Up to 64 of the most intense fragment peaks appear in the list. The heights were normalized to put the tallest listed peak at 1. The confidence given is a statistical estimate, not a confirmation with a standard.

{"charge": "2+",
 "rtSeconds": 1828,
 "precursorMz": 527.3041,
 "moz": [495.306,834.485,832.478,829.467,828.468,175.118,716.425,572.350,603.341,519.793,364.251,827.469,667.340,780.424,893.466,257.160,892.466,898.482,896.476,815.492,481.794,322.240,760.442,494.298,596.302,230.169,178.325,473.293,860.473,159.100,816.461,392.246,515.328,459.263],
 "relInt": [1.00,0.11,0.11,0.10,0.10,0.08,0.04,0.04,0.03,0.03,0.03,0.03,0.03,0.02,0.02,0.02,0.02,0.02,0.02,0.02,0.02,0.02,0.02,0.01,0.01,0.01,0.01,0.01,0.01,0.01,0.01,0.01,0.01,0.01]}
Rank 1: (tmtpro)-SM(ox)GAIVR
Est. probability: 90%
Monoisotopic mass: 1052.5973 Da
Mass error: -3.5 ppm
Intensity explained: 64%
Backbone bonds with an ion: 6 of 6
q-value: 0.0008
Protein match: NAD(P) transhydrogenase, mitochondrial (NNT, Q13423)
Residues: 248-254
Neutral mass: 1052.594 Da
Residues whose order the peaks leave open: none
Ions assigned: 175.12 (y1); 515.33 (y5); 392.25 (b1); 596.30 (b3); 667.34 (b4); 780.42 (b5); 257.16 (y2-NH3); 603.34 (b4-CH4SO); 716.43 (b5-CH4SO); 815.49 (b6-CH4SO); 364.25 (a1); 495.31 (precursor-CH4SO++)

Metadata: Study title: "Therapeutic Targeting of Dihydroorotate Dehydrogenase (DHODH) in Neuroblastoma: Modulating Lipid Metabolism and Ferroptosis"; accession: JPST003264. Taxonomy: Homo sapiens. The study tests whether the multi-kinase inhibitor Regorafenib acts through DHODH inhibition in neuroblastoma. Proteomes of SK-N-BE(2)C cells treated with Regorafenib or DMSO were compared with DHODH shRNA knockdown and LacZ control cells, three biological replicates each. All samples were multiplexed in one TMTpro 18-plex set and fractionated. Conditions of this sample: strain: SK-N-BE(2)C; material: cells; medium: DMEM with 10% fetal bovine serum; mixed conditions: Regorafenib vs DMSO vehicle, DHODH shRNA knockdown vs LacZ control; fraction: fraction 7. The enzyme used for digestion was trypsin. MS/MS on Orbitrap Fusion Lumos, fragmentation by HCD.